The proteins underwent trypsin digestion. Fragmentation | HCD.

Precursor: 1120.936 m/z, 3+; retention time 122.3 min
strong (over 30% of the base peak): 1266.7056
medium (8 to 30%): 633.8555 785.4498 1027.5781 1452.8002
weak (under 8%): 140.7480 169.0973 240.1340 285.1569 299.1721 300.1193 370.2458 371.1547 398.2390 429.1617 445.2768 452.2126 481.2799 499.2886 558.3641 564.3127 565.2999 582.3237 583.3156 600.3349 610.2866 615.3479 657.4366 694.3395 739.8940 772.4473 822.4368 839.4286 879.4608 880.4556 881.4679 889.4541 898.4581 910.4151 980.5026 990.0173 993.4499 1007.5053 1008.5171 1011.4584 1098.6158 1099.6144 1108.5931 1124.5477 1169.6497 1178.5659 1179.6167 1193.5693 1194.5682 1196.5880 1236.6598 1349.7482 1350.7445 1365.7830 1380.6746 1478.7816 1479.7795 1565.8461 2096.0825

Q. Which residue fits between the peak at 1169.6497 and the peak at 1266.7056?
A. The step is 97.0559; proline (P) has residue mass 97.0528 and matches it.

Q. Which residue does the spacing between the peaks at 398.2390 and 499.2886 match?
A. The two peaks differ by 101.0496; this matches threonine (T), residue mass 101.0477.

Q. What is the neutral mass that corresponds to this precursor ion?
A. (m/z − 1.00728) × 3 = 3359.786 Da.

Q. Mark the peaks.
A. 445.2768 is y4; 558.3641 is y5; 657.4366 is y6; 772.4473 is y7; 1027.5781 is y10; 1098.6158 is y11; 1169.6497 is y12; 1266.7056 is y13; 633.8555 is y13++; 1365.7830 is y14; 1452.8002 is y15; 285.1569 is b4; 398.2390 is b5; 499.2886 is b6; 600.3349 is b7; 785.4498 is b9; 1108.5931 is b12; 1236.6598 is b13; 1349.7482 is b14; 1478.7816 is b15; 739.8940 is b15++; 898.4581 is b18++; 370.2458 is y3-H2O; 481.2799 is b6-H2O; 582.3237 is b7-H2O; 839.4286 is b17-NH3++; 889.4541 is b18-H2O++; 169.0973 is int. PA; 240.1340 is int. PAA; 299.1721 is int. LGQ; 371.1547 is int. PSAD; 452.2126 is int. PPEQ; 565.2999 is int. PPEQI; 694.3395 is int. PPEQIE; 1099.6144 is y11 isotope; 1350.7445 is b14 isotope; 1479.7795 is b15 isotope

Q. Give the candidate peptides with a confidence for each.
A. AVGGLTTGKPPEQIESETLSVPAAPSADVLGQLK
Confidence: 99%
Alternative assignments: none in contention

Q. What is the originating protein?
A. Branched-chain amino acid transport system substrate-binding protein (livJ, Q6MGQ1, Bdellovibrio bacteriovorus), residues 42 to 75.

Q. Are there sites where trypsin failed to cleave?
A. It has none.